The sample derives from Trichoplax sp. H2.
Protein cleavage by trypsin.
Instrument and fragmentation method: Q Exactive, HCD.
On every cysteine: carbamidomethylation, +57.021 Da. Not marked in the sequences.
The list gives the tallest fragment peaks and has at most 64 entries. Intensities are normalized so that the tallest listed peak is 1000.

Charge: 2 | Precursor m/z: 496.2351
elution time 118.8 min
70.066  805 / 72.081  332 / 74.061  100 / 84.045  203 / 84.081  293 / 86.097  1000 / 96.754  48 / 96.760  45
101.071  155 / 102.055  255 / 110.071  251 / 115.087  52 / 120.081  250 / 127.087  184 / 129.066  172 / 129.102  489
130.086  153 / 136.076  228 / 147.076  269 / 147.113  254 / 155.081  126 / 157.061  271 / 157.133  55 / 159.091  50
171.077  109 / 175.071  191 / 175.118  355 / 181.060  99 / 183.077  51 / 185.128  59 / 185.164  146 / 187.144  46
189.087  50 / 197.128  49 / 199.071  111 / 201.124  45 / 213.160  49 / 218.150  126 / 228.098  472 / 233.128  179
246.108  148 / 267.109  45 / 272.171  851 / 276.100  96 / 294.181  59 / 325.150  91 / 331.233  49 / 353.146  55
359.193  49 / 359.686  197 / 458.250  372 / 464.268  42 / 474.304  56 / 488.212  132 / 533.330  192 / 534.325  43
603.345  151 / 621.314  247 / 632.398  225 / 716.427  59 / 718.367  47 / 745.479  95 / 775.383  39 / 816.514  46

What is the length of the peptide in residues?
Length: 8 residues.

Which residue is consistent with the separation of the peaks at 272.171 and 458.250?
The gap amounts to 186.079; the matching residue is tryptophan (W) at residue mass 186.079.

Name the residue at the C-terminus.
Arginine, R.

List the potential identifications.
ESGPYWPR [0.99]

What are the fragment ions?
y1 175.118
y2 272.171
y3 458.250
y4 621.314
y5 718.367
y5++ 359.686
y6 775.383
b2-H2O 199.071
b4-H2O 353.146
a1 102.055
a2 189.087
a3 246.108
imm P 70.066
imm E-H2O 84.045
imm Y 136.076
imm W 159.091

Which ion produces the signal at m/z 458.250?
mz=458.250; ion=y3; description=the last 3 residues (WPR), charge 1+

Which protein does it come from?
CS domain-containing protein (TRIADDRAFT_63793, B3RT98, Trichoplax adhaerens), residues 175 to 182; it is shared, with other genes numbering 1.